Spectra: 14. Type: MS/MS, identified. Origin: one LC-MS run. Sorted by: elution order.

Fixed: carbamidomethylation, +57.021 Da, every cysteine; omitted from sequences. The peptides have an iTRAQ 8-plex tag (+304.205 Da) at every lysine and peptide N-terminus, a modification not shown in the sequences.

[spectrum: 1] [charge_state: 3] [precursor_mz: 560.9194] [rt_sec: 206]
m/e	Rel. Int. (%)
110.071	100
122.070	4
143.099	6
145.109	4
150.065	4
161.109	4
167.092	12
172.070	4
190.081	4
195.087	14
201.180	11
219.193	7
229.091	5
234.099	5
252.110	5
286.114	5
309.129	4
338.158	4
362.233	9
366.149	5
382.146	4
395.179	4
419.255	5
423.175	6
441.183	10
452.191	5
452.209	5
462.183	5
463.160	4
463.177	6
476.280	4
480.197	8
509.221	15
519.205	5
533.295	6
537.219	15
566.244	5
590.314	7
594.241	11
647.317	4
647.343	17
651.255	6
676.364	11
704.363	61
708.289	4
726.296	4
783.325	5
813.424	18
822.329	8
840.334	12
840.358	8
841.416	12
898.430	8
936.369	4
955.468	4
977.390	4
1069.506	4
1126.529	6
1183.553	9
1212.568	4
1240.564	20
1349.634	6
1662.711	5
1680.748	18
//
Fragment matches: 783.325: y7, 840.334: y8 +G, 841.416: b6, 898.430: b7 +G, 1069.506: b9 +NG, 1126.529: b10 +G, 1183.553: b11 +G, 1680.748: prec
Rank 1: DYSGGGGNGGGCYR (confidence 0.90)
Mods: only the fixed ones
Formula: C61[13C]7H101N22[15N]O25S
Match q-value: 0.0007

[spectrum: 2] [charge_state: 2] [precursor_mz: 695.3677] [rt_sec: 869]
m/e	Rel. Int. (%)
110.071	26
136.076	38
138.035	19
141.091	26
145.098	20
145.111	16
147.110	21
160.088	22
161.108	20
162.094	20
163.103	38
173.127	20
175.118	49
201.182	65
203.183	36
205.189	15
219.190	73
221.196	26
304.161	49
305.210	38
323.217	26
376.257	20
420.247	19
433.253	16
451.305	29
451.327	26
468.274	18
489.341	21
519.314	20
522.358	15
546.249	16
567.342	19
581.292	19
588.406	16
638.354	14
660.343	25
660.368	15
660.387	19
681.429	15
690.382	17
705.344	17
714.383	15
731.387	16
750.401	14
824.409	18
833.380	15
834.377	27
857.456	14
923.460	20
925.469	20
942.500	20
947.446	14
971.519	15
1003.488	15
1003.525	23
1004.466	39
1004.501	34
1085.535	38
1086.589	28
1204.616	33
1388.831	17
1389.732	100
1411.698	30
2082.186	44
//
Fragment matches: 175.118: y1 +R, 304.161: y2 +E, 468.274: b1 +Y, 567.342: b2 +V, 1389.732: prec, 136.076: imm(Y), 305.210: cleaved tag
Rank 1: YVLYQDER (confidence 0.90)
Mods: only the fixed ones
Formula: C56[13C]7H96N15[15N]O19
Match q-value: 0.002

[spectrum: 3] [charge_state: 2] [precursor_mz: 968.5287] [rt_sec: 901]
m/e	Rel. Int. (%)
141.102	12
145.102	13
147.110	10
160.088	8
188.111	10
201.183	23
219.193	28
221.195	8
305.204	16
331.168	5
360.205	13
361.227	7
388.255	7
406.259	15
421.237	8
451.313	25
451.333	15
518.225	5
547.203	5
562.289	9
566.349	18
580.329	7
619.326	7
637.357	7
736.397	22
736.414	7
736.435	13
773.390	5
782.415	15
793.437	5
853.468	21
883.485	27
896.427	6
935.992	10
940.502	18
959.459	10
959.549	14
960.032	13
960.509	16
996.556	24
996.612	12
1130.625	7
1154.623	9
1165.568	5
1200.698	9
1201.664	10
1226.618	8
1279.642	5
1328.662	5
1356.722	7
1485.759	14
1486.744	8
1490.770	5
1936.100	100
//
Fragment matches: 451.313: y1 +K, 566.349: y2 +D, 782.415: y4 +SE, 853.468: y5 +A, 940.502: y6 +S, 1356.722: y10, 406.259: b1 +T, 580.329: b3 +SS, 637.357: b4 +G, 736.414: b5 +V, 883.485: b6 +F, 996.556: b7 +I, 1154.623: b9 +SA, 1485.759: b12 +SED, 619.326: b4-H2O, 960.032: prec-NH3++
Rank 1: TSSGVFISASEDK (confidence 0.99)
Mods: only the fixed ones
Formula: C70[13C]14H138N20[15N]2O29
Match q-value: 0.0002

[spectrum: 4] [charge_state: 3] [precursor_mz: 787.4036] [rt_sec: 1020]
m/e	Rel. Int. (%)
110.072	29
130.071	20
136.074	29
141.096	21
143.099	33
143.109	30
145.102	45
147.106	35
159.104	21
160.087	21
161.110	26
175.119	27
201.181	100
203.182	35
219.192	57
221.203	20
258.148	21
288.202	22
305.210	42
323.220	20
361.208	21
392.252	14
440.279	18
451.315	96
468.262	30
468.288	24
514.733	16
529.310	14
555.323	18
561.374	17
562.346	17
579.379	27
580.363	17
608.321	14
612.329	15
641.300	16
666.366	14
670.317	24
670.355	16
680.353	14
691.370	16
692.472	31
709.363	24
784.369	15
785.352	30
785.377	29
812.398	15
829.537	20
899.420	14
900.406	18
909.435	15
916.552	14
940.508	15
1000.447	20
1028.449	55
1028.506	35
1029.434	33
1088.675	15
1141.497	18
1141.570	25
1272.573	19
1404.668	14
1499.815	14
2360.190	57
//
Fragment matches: 451.315: y1 +K, 579.379: y2 +Q, 692.472: y3 +L, 916.552: y5 +SH, 785.352: b4, 899.420: b5 +N, 1028.449: b6 +E, 1272.573: b8 +LM, 562.346: y2-NH3, 440.279: a1, 1000.447: a6, 2360.190: prec, 110.072: imm(H), 136.074: imm(Y)
Rank 1: YSDDNELMTASHLQK (confidence 0.99)
Mods: only the fixed ones
Formula: C87[13C]14H162N26[15N]2O34S
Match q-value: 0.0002

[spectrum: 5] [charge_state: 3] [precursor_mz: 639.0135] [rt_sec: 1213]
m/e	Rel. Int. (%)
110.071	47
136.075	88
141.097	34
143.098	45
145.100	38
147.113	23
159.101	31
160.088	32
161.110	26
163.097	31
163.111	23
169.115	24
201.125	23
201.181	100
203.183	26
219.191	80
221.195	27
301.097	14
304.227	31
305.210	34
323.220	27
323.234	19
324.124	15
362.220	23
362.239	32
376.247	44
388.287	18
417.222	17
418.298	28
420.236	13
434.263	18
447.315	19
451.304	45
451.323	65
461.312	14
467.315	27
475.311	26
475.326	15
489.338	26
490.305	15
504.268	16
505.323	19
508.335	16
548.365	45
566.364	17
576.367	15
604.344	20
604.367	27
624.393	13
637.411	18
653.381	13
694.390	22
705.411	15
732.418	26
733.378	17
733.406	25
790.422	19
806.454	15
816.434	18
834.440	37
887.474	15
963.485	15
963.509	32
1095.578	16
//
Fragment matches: 548.365: y2 +PK, 418.298: b1 +L, 505.323: b2 +S, 963.485: b6, 705.411: y4-NH3, 305.210: cleaved tag
Rank 1: LSIDDDMVSSPK (confidence 0.90)
Mods: only the fixed ones
Formula: C68[13C]14H139N19[15N]2O28S
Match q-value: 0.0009

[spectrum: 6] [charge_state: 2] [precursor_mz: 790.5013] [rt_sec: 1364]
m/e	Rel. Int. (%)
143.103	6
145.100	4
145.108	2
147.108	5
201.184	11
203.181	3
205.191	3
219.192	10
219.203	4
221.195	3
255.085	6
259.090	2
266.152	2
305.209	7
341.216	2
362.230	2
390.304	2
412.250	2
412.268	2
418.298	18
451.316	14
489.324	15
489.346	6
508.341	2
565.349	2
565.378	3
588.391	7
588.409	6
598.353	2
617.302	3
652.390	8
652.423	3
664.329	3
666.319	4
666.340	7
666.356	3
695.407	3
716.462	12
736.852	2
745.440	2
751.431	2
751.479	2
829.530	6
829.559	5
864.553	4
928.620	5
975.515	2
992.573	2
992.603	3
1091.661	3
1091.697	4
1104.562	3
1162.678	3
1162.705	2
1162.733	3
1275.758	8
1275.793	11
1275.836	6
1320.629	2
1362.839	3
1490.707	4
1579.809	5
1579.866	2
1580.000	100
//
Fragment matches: 451.316: y1 +K, 508.341: y2 +G, 652.390: y4 +SG, 864.553: y6 +LV, 992.603: y7 +Q, 1091.661: y8 +V, 1162.705: y9 +A, 418.298: b1 +L, 489.324: b2 +A, 588.409: b3 +V, 716.462: b4 +Q, 829.559: b5 +L, 928.620: b6 +V, 390.304: a1, 1580.000: prec
Rank 1: LAVQLVSGGK (confidence 0.99)
Mods: only the fixed ones
Formula: C57[13C]14H126N18[15N]2O19
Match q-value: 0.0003

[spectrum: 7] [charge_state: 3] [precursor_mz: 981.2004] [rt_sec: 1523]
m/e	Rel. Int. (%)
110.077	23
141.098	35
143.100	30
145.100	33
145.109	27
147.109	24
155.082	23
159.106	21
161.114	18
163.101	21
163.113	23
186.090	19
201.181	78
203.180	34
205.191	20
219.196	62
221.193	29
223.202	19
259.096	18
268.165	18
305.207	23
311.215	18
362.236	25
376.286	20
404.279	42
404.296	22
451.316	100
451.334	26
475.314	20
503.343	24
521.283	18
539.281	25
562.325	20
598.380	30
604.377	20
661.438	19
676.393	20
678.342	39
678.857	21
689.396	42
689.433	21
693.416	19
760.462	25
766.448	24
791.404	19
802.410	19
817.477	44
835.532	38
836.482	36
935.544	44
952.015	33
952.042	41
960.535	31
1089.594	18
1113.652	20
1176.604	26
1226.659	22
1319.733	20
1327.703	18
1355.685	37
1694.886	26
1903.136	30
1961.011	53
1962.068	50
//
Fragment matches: 451.316: y1 +K, 836.482: y5, 935.544: y6 +V, 1319.733: y10, 404.279: b1 +V, 503.343: b2 +V, 760.462: b5 +ADA, 817.477: b6 +G, 521.283: b8++ +HS, 1226.659: b10 +AN, 1355.685: b11 +E, 678.342: b11++, 676.393: y3-H2O, 376.286: a1, 268.165: internal PGI, 539.281: internal PGIAAE
Rank 1: VVADAGHSANEPGIAAELVAANEK (confidence 0.90)
Mods: only the fixed ones
Formula: C113[13C]14H209N35[15N]2O42
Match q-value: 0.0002

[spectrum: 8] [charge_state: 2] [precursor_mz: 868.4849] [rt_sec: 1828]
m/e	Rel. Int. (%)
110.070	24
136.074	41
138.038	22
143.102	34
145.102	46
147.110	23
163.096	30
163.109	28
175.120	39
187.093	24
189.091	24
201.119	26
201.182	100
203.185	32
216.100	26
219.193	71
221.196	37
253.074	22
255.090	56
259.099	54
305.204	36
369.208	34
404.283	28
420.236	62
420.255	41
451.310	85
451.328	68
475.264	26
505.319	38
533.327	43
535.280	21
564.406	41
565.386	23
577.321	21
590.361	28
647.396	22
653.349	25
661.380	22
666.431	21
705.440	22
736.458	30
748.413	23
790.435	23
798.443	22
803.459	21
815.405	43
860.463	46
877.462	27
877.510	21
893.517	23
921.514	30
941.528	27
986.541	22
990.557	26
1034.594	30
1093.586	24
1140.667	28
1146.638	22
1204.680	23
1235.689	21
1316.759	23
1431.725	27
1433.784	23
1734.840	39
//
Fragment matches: 175.120: y1 +R, 1146.638: y10, 533.327: b2 +DL, 921.514: b6, 1034.594: b7 +L, 893.517: a6
Rank 1: DLGMTVLVSQVNR (confidence 0.90)
Mods: only the fixed ones
Formula: C67[13C]7H130N21[15N]O23S
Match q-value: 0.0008

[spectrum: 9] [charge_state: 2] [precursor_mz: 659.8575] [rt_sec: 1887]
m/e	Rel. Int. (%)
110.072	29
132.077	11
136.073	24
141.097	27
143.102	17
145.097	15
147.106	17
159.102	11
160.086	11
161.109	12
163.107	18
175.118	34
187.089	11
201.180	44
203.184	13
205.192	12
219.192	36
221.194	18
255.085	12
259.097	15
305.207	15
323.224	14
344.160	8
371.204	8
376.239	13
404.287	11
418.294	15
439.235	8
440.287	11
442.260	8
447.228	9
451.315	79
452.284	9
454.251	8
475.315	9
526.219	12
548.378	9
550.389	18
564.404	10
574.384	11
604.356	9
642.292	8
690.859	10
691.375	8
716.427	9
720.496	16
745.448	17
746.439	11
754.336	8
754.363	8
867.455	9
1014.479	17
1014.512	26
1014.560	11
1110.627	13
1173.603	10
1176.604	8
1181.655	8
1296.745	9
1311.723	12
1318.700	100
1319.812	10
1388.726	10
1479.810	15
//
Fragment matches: 175.118: y1 +R, 439.235: y3 +TY, 754.363: y5 +WE, 452.284: b1 +F
Rank 1: FLWETYR (confidence 0.90)
Mods: only the fixed ones
Formula: C57[13C]7H91N14[15N]O15
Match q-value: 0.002

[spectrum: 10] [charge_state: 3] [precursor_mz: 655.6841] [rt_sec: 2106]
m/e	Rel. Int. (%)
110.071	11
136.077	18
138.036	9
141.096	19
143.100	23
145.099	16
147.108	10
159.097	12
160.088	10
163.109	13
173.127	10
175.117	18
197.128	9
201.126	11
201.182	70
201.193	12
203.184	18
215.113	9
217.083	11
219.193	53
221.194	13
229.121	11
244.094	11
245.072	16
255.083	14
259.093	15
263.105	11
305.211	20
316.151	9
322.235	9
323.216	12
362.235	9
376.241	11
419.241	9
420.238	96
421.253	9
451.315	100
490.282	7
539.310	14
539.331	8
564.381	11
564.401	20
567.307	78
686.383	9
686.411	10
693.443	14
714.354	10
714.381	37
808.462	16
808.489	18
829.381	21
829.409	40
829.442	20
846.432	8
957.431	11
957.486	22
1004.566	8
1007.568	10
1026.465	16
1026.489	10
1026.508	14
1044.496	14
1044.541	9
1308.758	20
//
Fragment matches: 451.315: y1 +K, 564.401: y2 +I, 693.443: y3 +E, 808.462: y4 +D, 420.238: b1 +D, 567.307: b2 +F, 714.381: b3 +F, 829.409: b4 +D, 1044.496: b6 +QS, 1026.489: b6-H2O, 539.310: a2, 686.383: a3, 316.151: internal SLD, 305.211: cleaved tag
Rank 1: DFFDQSLDEIK (confidence 0.99)
Mods: only the fixed ones
Formula: C75[13C]14H137N19[15N]2O28
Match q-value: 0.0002

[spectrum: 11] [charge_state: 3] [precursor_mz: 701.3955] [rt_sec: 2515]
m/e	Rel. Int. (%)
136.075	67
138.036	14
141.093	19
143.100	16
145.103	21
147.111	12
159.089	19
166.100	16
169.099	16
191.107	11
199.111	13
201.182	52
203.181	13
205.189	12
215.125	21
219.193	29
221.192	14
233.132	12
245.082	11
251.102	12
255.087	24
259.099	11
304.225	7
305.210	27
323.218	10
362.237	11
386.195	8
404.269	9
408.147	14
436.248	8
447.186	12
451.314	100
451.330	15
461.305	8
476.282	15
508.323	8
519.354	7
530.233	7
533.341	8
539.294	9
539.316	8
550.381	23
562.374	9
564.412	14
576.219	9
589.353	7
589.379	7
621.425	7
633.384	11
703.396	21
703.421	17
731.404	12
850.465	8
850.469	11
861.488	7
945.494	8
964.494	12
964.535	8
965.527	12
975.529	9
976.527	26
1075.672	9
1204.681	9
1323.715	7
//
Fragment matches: 451.314: y1 +K, 550.381: y2 +V, 621.425: y3 +A, 362.237: b1 +G, 476.282: b2 +N, 589.353: b3 +L, 703.396: b4 +N, 850.469: b5 +F, 964.494: b6 +N, 305.210: cleaved tag
Rank 1: GNLNFNIADAFAVK (confidence 0.99)
Mods: only the fixed ones
Formula: C82[13C]14H152N24[15N]2O26
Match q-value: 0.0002

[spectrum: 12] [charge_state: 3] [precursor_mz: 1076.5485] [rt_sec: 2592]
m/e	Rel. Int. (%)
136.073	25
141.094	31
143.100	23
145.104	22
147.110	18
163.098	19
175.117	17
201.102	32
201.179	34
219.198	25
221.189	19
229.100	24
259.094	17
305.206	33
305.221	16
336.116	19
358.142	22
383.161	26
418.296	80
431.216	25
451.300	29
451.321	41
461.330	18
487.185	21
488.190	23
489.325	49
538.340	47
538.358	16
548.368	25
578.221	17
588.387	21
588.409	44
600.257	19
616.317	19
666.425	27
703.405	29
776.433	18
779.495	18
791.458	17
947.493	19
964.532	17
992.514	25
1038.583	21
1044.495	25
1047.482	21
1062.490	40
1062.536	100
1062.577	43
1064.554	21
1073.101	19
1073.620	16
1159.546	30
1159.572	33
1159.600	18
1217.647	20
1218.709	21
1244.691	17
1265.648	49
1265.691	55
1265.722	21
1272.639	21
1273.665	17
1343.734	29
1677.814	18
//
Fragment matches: 451.321: y1 +K, 538.358: y2 +S, 779.495: y4 +LQ, 1265.691: y8, 418.296: b1 +L, 489.325: b2 +A, 588.409: b3 +V, 947.493: b6 +DED, 1062.536: b7 +D, 1159.572: b8 +P, 1272.639: b9 +L, 1677.814: b13, 1044.495: b7-H2O, 461.330: a2, 358.142: internal PME, 487.185: internal PMEE, 136.073: imm(Y)
Rank 1: LAVDEDDPLAGNYGDIPMEELQSK (confidence 0.99)
Mods: only the fixed ones
Formula: C126[13C]14H223N33[15N]2O49S
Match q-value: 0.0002

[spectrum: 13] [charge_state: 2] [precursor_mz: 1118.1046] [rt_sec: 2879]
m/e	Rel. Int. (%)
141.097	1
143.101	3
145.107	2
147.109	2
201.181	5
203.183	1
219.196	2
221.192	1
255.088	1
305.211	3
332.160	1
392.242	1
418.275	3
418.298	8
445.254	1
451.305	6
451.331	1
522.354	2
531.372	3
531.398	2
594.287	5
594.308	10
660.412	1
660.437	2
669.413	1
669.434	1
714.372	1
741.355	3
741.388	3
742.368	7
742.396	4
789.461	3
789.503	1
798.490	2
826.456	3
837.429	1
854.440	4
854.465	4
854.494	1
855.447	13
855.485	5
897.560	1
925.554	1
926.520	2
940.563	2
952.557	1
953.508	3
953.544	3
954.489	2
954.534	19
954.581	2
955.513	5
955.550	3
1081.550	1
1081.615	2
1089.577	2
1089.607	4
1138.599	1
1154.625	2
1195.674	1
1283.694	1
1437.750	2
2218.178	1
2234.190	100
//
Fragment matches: 522.354: y2 +AK, 669.434: y3 +F, 1154.625: y8, 1283.694: y9 +E, 418.298: b1 +L, 531.372: b2 +I, 660.412: b3 +E, 789.461: b4 +E, 1081.550: b6 +YE, 1138.599: b7 +G, 1437.750: b10 +GLE, 305.211: cleaved tag
Rank 1: LIEEYEGGLEEFAK (confidence 0.90)
Mods: only the fixed ones
Formula: C88[13C]14H159N21[15N]2O32
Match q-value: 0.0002

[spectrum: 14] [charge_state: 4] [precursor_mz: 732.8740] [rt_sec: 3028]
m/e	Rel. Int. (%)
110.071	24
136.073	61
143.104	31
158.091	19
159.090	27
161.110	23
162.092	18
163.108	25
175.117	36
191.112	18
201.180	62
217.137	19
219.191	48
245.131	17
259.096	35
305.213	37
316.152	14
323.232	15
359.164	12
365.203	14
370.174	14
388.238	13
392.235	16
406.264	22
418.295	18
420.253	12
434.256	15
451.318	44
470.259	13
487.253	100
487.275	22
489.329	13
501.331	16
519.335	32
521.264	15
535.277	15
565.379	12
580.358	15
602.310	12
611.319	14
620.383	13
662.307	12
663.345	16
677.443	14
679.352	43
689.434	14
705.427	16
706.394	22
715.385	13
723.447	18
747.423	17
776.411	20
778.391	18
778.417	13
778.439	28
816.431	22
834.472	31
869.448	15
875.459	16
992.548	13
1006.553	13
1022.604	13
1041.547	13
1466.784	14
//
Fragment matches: 451.318: y1 +K, 406.264: b1 +T, 519.335: b2 +L, 705.427: b3 +W, 834.472: b4 +E, 1006.553: b6 +AT, 706.394: y4-NH3, 501.331: b2-H2O, 136.073: imm(Y), 159.090: imm(W), 305.213: cleaved tag
Rank 1: TLWEATNTYVEMSPFMSANK (confidence 0.90)
Mods: only the fixed ones
Formula: C117[13C]14H202N30[15N]2O39S2
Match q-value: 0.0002

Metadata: The biological material was derived from Arachis hypogaea. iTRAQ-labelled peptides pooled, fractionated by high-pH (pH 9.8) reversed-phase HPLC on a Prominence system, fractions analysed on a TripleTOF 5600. Recorded for this sample: run type: fraction series; material: shell; extract: high-pH reversed-phase peptide fraction; itraq channels: mixed treatment conditions. enzyme=trypsin. The measurements were made on TripleTOF 5600.